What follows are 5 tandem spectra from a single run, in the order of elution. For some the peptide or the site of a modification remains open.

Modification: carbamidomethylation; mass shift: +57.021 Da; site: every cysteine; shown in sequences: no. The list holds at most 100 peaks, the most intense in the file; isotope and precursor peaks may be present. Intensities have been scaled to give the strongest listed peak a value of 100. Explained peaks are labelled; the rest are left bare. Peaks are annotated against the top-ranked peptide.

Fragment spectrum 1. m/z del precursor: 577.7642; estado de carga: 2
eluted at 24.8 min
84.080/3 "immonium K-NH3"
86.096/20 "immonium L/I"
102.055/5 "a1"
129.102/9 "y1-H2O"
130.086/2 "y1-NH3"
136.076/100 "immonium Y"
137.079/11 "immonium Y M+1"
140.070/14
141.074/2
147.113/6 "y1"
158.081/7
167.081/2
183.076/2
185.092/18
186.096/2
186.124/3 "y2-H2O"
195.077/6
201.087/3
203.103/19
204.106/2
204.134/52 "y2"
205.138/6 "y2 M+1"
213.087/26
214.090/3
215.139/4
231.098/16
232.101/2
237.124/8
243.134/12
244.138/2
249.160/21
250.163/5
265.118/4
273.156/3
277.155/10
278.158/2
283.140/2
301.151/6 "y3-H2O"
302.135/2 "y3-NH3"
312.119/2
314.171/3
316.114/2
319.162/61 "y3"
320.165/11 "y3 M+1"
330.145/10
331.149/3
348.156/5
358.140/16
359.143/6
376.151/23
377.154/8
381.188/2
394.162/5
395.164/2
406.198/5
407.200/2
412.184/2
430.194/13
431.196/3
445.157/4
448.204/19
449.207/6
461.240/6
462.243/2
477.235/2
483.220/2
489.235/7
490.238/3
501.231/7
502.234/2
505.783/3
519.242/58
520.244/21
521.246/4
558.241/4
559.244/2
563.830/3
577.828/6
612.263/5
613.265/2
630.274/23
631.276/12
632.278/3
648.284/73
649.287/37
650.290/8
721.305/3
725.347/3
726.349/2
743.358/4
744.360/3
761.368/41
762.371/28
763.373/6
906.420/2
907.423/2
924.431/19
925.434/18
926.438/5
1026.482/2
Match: EDSLLYDDGK (confidence 0.40)
Precursor neutral mass: 1153.514 Da

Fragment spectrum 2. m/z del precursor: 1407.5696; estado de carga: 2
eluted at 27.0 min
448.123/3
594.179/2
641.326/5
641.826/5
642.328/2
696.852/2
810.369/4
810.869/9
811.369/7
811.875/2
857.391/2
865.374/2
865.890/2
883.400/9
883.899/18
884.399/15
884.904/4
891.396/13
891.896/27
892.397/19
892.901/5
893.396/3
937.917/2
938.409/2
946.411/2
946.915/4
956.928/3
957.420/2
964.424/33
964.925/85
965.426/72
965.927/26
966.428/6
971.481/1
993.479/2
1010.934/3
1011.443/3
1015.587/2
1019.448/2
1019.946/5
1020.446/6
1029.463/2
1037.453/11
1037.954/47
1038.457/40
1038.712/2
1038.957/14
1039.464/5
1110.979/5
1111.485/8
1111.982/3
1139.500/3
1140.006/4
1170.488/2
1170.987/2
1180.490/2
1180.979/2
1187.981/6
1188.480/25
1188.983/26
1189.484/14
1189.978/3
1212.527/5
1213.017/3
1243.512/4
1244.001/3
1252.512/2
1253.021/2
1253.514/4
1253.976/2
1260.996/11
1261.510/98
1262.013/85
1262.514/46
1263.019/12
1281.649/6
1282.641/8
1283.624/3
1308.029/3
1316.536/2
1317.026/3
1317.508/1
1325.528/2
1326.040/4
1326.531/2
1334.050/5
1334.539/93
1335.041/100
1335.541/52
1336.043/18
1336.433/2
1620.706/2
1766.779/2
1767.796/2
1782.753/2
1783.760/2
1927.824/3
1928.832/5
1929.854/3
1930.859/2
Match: no reliable match
Precursor neutral mass: 2813.125 Da

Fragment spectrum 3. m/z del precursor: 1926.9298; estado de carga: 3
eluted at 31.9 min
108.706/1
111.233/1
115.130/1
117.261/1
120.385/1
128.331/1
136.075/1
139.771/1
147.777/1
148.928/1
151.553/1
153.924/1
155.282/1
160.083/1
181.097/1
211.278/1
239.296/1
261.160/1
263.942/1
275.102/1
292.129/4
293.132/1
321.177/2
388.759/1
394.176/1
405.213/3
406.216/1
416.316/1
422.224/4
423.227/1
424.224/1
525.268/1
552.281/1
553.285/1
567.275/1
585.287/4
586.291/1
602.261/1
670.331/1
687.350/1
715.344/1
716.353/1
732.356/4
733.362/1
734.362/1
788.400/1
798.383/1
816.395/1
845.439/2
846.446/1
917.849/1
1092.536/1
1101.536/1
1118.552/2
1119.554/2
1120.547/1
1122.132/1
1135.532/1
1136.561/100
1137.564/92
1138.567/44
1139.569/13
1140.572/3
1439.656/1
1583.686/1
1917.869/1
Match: no reliable match
Precursor neutral mass: 5777.768 Da

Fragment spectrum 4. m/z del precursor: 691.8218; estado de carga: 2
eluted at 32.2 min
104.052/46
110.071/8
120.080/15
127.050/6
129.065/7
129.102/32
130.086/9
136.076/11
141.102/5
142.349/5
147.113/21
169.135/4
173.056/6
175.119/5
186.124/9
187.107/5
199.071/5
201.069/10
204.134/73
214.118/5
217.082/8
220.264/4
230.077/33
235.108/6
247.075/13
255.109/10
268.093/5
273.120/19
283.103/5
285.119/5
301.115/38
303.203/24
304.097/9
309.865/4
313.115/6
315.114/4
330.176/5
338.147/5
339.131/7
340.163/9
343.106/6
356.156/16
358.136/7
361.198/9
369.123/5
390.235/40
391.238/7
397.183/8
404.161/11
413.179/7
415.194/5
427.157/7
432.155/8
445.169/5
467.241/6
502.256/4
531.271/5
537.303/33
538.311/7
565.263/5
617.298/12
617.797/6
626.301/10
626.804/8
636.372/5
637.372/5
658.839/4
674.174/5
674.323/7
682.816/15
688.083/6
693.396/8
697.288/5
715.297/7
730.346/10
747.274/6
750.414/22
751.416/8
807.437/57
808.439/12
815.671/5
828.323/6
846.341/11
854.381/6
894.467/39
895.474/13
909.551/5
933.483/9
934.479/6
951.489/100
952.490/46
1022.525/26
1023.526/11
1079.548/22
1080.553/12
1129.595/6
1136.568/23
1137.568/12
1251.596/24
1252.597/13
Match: no confident match
Precursor neutral mass: 1381.629 Da

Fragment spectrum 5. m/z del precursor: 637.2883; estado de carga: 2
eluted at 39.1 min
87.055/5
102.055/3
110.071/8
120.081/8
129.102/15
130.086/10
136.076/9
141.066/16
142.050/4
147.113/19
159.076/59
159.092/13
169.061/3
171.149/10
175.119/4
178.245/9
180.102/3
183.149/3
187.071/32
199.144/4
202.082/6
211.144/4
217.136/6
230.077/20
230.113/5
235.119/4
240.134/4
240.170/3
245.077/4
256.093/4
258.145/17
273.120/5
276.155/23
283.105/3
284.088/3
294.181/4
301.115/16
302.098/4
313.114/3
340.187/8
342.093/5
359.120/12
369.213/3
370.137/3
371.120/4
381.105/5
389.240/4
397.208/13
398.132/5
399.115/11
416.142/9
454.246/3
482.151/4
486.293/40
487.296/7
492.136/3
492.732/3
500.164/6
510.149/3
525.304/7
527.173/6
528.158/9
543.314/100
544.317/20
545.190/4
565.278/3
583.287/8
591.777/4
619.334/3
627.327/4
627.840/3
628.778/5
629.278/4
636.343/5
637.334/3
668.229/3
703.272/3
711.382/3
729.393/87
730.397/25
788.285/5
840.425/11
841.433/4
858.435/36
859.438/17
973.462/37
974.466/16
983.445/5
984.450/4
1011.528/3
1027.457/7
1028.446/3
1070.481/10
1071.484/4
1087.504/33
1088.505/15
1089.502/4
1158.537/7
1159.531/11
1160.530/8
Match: no reliable match
Precursor neutral mass: 1272.562 Da

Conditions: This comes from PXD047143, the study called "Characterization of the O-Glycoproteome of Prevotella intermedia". Taxon: Prevotella intermedia ATCC 25611 = DSM 20706. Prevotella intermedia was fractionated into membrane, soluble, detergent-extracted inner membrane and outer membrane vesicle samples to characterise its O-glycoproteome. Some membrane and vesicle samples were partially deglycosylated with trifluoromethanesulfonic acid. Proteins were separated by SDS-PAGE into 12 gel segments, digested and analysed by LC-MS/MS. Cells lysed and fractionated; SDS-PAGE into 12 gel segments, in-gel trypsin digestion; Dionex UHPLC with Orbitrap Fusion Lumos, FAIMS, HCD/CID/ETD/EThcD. Conditions of this sample: strain: ATCC 25611. The protease used was trypsin. Acquired on Orbitrap Fusion Lumos.